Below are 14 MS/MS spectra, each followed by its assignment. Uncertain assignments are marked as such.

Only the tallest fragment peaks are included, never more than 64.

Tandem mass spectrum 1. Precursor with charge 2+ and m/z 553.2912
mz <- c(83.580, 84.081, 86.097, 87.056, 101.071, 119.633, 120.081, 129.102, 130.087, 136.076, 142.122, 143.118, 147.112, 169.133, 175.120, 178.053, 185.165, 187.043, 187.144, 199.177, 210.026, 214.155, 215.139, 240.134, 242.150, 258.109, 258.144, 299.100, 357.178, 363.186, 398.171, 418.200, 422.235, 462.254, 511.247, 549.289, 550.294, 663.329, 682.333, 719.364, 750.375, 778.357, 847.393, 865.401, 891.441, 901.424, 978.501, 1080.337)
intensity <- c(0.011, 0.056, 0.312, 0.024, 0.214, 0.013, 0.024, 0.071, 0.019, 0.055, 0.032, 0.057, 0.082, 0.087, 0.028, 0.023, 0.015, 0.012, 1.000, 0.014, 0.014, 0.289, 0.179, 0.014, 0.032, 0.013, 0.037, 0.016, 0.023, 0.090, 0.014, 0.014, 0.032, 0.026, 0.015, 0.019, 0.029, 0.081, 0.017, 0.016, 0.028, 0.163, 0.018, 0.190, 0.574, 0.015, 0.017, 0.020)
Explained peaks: 84.081 (imm K-NH3) | 86.097 (imm L/I) | 87.056 (imm N) | 129.102 (y1-H2O) | 130.087 (y1-NH3) | 147.112 (y1) | 187.144 (a2) | 215.139 (b2) | 258.144 (y2-H2O) | 363.186 (y3) | 462.254 (y4) | 549.289 (y5) | 663.329 (y6) | 778.357 (y7) | 891.441 (y8)
Top hit: TILDNSVSEK
Match probability: 99%

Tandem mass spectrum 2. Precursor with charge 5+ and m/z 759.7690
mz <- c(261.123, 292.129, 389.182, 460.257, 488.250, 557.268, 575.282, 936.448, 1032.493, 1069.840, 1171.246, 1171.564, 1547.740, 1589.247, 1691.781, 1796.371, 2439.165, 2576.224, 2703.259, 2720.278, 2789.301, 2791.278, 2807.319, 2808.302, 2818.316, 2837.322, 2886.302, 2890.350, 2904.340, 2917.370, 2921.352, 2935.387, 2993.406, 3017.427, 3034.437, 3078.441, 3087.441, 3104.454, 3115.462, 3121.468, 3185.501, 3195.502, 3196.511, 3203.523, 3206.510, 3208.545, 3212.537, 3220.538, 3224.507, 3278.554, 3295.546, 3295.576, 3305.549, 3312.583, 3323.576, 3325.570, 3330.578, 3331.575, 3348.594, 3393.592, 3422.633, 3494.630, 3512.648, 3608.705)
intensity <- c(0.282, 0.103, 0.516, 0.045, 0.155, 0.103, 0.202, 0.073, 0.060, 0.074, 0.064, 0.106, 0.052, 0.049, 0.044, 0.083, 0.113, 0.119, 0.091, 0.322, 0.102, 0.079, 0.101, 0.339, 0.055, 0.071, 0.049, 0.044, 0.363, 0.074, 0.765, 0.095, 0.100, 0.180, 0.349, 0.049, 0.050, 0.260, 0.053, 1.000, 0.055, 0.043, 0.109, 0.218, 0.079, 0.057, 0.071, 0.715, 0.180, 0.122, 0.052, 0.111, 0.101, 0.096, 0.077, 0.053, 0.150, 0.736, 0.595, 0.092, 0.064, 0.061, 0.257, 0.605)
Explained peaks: none
Top hit: no peptide assigned

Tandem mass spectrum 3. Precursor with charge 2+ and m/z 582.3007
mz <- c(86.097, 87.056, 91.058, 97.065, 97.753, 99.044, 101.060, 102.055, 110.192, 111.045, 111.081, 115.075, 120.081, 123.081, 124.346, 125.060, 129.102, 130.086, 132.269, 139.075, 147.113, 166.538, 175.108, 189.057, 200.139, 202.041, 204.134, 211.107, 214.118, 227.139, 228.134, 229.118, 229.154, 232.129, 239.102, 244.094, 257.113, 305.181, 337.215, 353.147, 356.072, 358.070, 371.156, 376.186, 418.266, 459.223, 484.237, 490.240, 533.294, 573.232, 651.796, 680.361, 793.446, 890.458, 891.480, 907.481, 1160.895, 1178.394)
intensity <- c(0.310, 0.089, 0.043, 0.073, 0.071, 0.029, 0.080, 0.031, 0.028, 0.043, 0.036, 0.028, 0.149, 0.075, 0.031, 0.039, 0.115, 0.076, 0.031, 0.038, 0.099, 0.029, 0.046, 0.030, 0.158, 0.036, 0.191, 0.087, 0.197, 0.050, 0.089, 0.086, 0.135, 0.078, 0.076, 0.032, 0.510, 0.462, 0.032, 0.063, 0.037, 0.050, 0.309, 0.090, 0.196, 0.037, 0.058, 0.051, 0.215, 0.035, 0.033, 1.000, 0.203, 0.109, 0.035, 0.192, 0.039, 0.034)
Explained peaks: 86.097 (imm L/I) | 87.056 (imm N) | 102.055 (imm E) | 120.081 (imm F) | 129.102 (y1-H2O) | 130.086 (y1-NH3) | 147.113 (y1) | 200.139 (internal NI-CO) | 204.134 (y2) | 214.118 (internal VN) | 228.134 (internal NI) | 229.118 (a2) | 239.102 (b2-H2O) | 257.113 (b2) | 305.181 (y3) | 353.147 (b3-H2O) | 371.156 (b3) | 376.186 (internal IFD) | 418.266 (y4) | 484.237 (b4) | 533.294 (y5) | 680.361 (y6) | 793.446 (y7) | 890.458 (y8-NH3) | 907.481 (y8)
Top hit: (fo)-EVNIFDITGK
Match probability: 85%

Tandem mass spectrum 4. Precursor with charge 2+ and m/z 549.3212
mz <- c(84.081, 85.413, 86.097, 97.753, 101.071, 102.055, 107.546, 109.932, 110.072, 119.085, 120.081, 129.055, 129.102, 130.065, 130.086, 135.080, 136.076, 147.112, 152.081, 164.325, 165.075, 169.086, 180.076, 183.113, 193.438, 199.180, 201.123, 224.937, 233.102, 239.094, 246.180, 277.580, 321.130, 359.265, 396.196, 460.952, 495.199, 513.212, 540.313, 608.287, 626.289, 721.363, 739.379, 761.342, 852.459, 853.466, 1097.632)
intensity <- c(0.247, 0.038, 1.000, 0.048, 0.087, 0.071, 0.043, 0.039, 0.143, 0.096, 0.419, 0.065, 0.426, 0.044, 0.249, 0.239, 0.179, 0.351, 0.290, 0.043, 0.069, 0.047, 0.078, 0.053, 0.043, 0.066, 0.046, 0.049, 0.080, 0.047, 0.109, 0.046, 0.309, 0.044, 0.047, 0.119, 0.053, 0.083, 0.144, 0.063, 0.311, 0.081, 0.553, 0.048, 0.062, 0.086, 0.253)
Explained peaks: 84.081 (imm K-NH3) | 86.097 (imm L/I) | 110.072 (imm H) | 120.081 (imm F) | 129.102 (y1-H2O) | 130.086 (y1-NH3) | 147.112 (y1) | 152.081 (a1) | 180.076 (b1) | 233.102 (b2-H2O) | 246.180 (y2) | 359.265 (y3) | 495.199 (b4-H2O) | 513.212 (b4) | 540.313 (p-H2O²⁺) | 608.287 (b5-H2O) | 626.289 (b5) | 721.363 (b6-H2O) | 739.379 (b6) | 852.459 (b7) | 1097.632 (p)
Top hit: (ac)-HADFLILVK
Match probability: 90%

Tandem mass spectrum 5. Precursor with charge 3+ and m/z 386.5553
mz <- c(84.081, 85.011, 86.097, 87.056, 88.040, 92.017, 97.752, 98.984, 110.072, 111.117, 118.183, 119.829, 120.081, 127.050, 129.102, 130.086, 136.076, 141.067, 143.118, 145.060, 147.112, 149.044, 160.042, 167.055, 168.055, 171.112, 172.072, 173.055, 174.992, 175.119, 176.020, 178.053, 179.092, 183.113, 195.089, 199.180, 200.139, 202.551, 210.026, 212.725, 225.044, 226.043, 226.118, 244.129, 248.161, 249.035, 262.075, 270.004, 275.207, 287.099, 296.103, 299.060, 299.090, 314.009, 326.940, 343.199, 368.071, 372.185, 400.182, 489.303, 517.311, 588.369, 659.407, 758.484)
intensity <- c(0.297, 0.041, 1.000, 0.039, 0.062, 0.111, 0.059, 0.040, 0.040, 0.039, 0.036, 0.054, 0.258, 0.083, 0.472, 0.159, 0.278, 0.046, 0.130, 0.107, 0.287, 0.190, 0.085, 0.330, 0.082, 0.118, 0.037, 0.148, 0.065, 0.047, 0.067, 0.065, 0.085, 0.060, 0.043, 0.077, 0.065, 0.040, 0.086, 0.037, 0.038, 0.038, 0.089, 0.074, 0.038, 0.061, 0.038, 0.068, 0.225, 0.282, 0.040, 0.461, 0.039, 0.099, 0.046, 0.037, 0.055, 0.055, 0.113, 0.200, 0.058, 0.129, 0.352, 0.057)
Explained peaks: 84.081 (imm K-NH3) | 86.097 (imm L/I) | 87.056 (imm N) | 88.040 (a1) | 129.102 (y1-H2O) | 130.086 (y1-NH3) | 145.060 (a2) | 147.112 (y1) | 173.055 (b2) | 275.207 (y2) | 287.099 (b3) | 343.199 (internal VDK) | 372.185 (a4) | 400.182 (b4) | 489.303 (y4) | 588.369 (y5) | 659.407 (y6)
Top hit: N(deam)GNIVAVVDKK
Match probability: 95%

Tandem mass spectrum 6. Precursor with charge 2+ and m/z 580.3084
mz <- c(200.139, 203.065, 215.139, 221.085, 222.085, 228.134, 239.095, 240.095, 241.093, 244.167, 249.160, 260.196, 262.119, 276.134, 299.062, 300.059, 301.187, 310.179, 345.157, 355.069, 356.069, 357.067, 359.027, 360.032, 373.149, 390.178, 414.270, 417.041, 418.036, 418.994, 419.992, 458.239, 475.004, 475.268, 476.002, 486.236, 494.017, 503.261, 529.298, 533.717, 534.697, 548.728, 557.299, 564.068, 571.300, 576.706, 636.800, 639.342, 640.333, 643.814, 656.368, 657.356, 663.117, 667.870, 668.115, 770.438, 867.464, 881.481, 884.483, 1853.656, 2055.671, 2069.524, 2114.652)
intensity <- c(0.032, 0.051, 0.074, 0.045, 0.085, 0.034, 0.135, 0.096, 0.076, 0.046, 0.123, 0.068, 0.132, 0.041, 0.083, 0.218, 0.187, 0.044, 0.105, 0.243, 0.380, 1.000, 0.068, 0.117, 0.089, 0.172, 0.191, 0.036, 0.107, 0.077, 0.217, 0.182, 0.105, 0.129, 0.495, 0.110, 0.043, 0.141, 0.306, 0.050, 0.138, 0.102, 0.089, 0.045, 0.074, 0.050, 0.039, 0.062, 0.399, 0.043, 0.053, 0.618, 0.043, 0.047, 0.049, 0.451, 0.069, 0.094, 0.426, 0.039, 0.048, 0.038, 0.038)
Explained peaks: 244.167 (y2) | 276.134 (b3) | 301.187 (y3) | 373.149 (b4-NH3) | 390.178 (b4) | 414.270 (y4) | 475.268 (a5) | 486.236 (b5-NH3) | 503.261 (b5) | 529.298 (y5) | 571.300 (p-H2O²⁺) | 640.333 (y6-NH3) | 657.356 (y6) | 770.438 (y7) | 867.464 (y8-NH3) | 884.483 (y8)
Top hit: AGFNIQN(deam)LGPK
Match probability: 99%

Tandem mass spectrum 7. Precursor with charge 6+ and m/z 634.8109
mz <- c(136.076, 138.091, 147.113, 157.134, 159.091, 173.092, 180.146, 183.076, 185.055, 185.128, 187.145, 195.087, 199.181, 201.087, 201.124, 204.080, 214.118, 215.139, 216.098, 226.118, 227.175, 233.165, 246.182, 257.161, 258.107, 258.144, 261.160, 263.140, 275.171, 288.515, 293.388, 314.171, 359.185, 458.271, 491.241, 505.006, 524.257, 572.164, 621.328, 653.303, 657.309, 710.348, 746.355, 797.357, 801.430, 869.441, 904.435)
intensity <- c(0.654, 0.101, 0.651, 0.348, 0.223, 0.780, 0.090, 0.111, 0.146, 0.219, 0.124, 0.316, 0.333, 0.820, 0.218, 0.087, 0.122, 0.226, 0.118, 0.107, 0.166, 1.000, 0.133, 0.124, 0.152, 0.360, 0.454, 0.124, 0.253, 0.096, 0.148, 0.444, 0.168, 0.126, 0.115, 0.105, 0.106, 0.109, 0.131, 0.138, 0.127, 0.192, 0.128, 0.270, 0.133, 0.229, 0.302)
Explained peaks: 136.076 (imm Y) | 138.091 (y2²⁺) | 147.113 (y1) | 157.134 (internal LA-CO) | 173.092 (a2) | 183.076 (b2-H2O) | 185.128 (internal LA) | 187.145 (internal LT-CO) | 195.087 (internal GH) | 199.181 (internal IL-CO) | 201.087 (b2) | 215.139 (internal LT) | 227.175 (internal IL) | 233.165 (internal LF-CO) | 257.161 (y2-H2O) | 258.107 (internal AAD) | 258.144 (y2-NH3) | 261.160 (internal LF) | 263.140 (internal YV) | 275.171 (y2) | 314.171 (b3) | 491.241 (y4) | 657.309 (y12²⁺) | 904.435 (y8)
Top hit: AEILFLAADLGHYVGDAHM(ox)PLHTSANHDGQLTDQK at M+2
Match probability: 50%
Runners-up: AEILFLAADLGHYVGDAHM(ox)PLHTSAN(deam)HDGQLTDQK at M+1 (prob. 5%)

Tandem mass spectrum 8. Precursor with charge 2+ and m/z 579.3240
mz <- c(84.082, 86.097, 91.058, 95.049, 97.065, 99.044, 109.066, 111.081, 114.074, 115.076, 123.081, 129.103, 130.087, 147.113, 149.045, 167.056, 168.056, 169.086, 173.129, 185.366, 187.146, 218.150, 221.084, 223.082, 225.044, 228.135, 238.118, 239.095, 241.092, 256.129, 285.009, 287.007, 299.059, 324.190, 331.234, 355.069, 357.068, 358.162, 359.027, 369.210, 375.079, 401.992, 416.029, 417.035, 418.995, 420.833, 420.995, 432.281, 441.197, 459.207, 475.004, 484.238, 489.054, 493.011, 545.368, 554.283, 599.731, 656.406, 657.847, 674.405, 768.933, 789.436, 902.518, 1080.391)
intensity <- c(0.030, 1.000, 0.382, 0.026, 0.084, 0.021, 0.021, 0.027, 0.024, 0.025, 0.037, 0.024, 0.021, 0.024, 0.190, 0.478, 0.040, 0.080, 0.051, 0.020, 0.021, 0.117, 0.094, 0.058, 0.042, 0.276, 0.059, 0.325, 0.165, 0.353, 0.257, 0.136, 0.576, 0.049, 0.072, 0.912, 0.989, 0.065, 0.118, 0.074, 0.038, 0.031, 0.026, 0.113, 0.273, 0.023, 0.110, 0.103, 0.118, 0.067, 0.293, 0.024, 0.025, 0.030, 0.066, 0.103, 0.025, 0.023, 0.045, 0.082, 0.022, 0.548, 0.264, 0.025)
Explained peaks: 84.082 (imm K-NH3) | 86.097 (imm L/I) | 129.103 (y1-H2O) | 130.087 (y1-NH3) | 147.113 (y1) | 218.150 (y2) | 228.135 (a2) | 238.118 (b2-H2O) | 256.129 (b2) | 331.234 (y3) | 358.162 (internal IDE) | 369.210 (b3) | 432.281 (y4) | 459.207 (internal DELT) | 484.238 (b4) | 545.368 (y5) | 674.405 (y6) | 789.436 (y7) | 902.518 (y8)
Top hit: (fo)-NIIDELTIAK
Match probability: 85%

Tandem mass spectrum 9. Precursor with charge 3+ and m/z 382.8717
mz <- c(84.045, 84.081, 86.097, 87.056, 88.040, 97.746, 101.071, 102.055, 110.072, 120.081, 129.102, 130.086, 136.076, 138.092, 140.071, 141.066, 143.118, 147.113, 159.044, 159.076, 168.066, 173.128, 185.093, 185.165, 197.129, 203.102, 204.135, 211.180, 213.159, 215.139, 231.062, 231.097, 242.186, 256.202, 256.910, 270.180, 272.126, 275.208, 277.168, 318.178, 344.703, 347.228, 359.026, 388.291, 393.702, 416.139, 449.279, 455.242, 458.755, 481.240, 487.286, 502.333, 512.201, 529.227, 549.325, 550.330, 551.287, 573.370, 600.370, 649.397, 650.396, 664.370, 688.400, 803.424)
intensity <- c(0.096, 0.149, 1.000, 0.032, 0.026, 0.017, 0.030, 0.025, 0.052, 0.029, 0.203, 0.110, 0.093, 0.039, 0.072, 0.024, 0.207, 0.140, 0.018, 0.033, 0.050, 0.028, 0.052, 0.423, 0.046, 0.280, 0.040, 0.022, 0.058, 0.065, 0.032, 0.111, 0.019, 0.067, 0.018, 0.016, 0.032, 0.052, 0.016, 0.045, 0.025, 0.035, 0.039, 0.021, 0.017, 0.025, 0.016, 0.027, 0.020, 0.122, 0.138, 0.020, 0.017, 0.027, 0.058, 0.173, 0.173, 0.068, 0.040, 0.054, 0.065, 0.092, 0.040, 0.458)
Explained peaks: 84.045 (imm E-H2O) | 84.081 (imm K-NH3) | 86.097 (imm L/I) | 87.056 (imm N) | 88.040 (imm D) | 102.055 (imm E) | 129.102 (y1-H2O) | 130.086 (y1-NH3) | 147.113 (y1) | 203.102 (a2) | 231.062 (internal N(deam)D) | 231.097 (b2) | 242.186 (internal LK) | 275.208 (y2) | 344.703 (y6²⁺) | 388.291 (y3) | 393.702 (y7-NH3²⁺) | 416.139 (internal N(deam)DAN) | 458.755 (y8²⁺) | 502.333 (y4) | 573.370 (y5) | 688.400 (y6) | 803.424 (y7)
Top hit: TEIN(deam)DANLKK
Match probability: 99%

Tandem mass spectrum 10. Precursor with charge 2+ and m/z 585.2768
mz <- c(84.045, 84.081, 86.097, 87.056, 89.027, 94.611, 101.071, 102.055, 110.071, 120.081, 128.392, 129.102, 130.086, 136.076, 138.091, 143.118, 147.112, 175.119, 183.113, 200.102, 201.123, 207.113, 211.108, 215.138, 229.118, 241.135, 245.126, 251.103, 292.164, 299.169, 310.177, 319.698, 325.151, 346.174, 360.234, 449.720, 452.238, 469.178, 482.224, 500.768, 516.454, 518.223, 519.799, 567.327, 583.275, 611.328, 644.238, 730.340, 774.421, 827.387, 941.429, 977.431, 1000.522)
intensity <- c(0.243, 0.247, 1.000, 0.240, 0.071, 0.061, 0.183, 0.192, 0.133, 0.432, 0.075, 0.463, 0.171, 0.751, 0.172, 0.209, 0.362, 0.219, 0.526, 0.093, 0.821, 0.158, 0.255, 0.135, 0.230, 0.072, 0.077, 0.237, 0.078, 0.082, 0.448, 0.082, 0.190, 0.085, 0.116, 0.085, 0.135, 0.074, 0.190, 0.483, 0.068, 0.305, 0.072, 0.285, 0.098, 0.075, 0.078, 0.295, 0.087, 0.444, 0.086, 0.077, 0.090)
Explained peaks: 84.045 (imm E-H2O) | 84.081 (imm K-NH3) | 87.056 (imm N) | 102.055 (a1) | 120.081 (imm F) | 129.102 (y1-H2O) | 130.086 (y1-NH3) | 136.076 (imm Y) | 147.112 (y1) | 201.123 (a2) | 211.108 (b2-H2O) | 229.118 (b2) | 245.126 (internal PF) | 292.164 (y2-H2O) | 310.177 (y2) | 325.151 (b3-H2O) | 346.174 (internal PFT) | 482.224 (y4) | 518.223 (internal PFTGN(deam)) | 583.275 (y5) | 730.340 (y6) | 827.387 (y7) | 941.429 (y8)
Top hit: EVNPFTGN(deam)YK
Match probability: 99%

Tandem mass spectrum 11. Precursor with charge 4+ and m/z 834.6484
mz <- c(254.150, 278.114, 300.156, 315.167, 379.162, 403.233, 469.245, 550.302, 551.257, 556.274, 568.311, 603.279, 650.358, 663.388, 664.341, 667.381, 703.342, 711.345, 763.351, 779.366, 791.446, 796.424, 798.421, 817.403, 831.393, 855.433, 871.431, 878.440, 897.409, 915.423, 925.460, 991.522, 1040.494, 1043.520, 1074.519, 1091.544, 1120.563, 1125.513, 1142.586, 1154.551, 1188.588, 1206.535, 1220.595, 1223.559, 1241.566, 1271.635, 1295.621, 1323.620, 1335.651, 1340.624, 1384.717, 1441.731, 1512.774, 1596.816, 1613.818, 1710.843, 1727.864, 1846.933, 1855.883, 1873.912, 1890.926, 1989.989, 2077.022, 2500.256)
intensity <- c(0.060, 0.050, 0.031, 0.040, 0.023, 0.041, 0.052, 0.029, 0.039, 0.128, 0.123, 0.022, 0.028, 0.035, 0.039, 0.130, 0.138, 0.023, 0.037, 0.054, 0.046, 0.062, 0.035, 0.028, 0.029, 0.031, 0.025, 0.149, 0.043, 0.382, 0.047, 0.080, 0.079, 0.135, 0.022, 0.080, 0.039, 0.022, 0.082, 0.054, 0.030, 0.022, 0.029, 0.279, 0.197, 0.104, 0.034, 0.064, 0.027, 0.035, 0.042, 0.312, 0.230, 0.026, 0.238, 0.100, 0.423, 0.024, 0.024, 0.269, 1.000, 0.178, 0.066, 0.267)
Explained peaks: 254.150 (b3) | 315.167 (internal VSQ) | 379.162 (internal YNT) | 469.245 (b5) | 550.302 (b6-H2O) | 568.311 (b6) | 650.358 (b7-NH3) | 667.381 (b7) | 796.424 (b8) | 925.460 (b9) | 1040.494 (b10) | 1091.544 (y20²⁺) | 1154.551 (b11) | 1223.559 (b12-H2O) | 1241.566 (b12) | 1323.620 (b13-NH3) | 1340.624 (b13) | 2077.022 (y19-H2O)
Top hit: GPVSQVVEEDNSVYNTAGIE(cam)VKPDFPGGMDK
Match probability: 10%
Runners-up: GPVSQVVEEDNSVYNTAGIEVKPDFPGGM(cam)DK (prob. 10%); GPVSQVVEEDNSVYNTAGIEVKPD(cam)FPGGMDK (prob. 5%); GPVSQVVEEDNSVYNTAGIEVKPDFPGGMD(cam)K (prob. 5%)

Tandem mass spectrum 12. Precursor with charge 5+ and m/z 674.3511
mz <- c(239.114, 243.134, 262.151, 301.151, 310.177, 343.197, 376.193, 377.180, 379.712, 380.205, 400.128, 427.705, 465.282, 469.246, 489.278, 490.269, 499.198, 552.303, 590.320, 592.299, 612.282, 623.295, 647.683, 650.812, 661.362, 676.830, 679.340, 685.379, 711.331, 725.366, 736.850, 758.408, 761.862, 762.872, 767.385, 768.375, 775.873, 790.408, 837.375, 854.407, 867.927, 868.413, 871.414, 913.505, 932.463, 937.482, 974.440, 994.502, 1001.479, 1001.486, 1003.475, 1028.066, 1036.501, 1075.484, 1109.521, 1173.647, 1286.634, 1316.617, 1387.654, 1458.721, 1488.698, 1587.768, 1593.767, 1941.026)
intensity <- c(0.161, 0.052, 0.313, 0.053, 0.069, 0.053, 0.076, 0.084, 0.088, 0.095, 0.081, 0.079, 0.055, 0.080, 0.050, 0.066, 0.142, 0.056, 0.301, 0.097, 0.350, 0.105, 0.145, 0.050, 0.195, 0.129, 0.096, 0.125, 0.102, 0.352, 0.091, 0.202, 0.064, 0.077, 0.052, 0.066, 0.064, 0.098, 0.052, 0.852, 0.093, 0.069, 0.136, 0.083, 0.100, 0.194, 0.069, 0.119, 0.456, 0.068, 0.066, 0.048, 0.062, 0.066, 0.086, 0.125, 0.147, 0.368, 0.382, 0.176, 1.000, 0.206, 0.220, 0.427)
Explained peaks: none
Top hit: no reliable match

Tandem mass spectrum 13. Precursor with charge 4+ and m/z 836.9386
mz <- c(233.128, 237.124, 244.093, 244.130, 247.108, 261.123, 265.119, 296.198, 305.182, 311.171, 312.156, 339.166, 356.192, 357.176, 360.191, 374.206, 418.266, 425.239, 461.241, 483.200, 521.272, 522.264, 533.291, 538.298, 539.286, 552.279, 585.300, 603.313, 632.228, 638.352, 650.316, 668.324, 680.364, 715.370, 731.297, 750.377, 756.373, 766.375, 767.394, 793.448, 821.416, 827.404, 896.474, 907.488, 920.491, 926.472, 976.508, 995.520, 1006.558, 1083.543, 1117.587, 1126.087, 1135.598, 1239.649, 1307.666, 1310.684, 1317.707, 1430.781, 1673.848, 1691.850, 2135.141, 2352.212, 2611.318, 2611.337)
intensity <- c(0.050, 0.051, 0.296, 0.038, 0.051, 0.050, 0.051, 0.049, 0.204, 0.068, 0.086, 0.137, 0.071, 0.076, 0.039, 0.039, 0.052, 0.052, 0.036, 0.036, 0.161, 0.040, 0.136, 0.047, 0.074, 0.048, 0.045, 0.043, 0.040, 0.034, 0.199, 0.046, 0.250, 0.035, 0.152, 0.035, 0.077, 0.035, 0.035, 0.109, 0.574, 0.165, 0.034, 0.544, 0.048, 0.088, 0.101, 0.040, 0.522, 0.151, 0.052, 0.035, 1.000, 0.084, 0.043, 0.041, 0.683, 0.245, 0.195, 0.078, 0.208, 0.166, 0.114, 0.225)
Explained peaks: 237.124 (a2) | 244.130 (internal TAA) | 247.108 (b2-H2O) | 265.119 (b2) | 360.191 (b3-H2O) | 374.206 (internal LPY) | 461.241 (b4-H2O) | 521.272 (y4-NH3) | 538.298 (y4) | 603.313 (b6-H2O) | 821.416 (y7) | 920.491 (y8) | 976.508 (b9-H2O) | 1083.543 (y9) | 1239.649 (y11) | 1310.684 (y12) | 2135.141 (y20) | 2611.337 (y24)
Top hit: YTITAALPYTN(deam)GPIHIGHLAGVYVPADIYSR
Match probability: 90%

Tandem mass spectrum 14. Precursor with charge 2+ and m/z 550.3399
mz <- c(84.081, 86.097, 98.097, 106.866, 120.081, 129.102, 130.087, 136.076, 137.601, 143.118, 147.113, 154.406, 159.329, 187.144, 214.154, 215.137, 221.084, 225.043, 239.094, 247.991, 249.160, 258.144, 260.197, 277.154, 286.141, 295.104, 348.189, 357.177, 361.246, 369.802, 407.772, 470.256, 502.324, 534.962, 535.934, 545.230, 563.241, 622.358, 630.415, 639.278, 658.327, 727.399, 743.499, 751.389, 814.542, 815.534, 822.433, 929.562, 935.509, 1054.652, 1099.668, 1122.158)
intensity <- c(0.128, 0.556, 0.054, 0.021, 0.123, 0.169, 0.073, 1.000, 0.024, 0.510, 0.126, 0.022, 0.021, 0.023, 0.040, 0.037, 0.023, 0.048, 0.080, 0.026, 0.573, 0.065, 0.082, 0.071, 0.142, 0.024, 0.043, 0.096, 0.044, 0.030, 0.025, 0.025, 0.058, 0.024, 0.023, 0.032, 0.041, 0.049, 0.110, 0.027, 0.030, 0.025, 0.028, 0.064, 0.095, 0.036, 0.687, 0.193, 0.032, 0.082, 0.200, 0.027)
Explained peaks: 84.081 (imm K-NH3) | 86.097 (imm L/I) | 129.102 (y1-H2O) | 130.087 (y1-NH3) | 143.118 (a1) | 147.113 (y1) | 258.144 (a2) | 260.197 (y2) | 286.141 (b2) | 357.177 (b3) | 407.772 (y7²⁺) | 470.256 (b4) | 502.324 (y4) | 630.415 (y5) | 727.399 (b6) | 743.499 (y6) | 814.542 (y7) | 929.562 (y8) | 1099.668 (p)
Top hit: (cam)-LDAIKEILK
Match probability: 80%

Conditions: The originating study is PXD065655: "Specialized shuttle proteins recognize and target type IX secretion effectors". Organism(s): Flavobacterium johnsoniae. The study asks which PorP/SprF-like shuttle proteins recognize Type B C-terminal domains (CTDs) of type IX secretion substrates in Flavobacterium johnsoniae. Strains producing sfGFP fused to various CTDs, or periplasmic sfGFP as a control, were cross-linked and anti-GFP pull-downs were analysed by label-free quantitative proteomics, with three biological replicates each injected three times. Cells cross-linked with DSSO, lysed in DDM, anti-GFP agarose pull-down, short SDS-PAGE stacking, in-gel trypsin digest; nanoLC C18 50 cm, Q Exactive Plus, data-dependent top-10 HCD, label-free quantification. Peptides were produced with trypsin as the protease. Acquisition was done on Q Exactive Plus. Charge deconvolution was applied to those fragments whose charge was readable.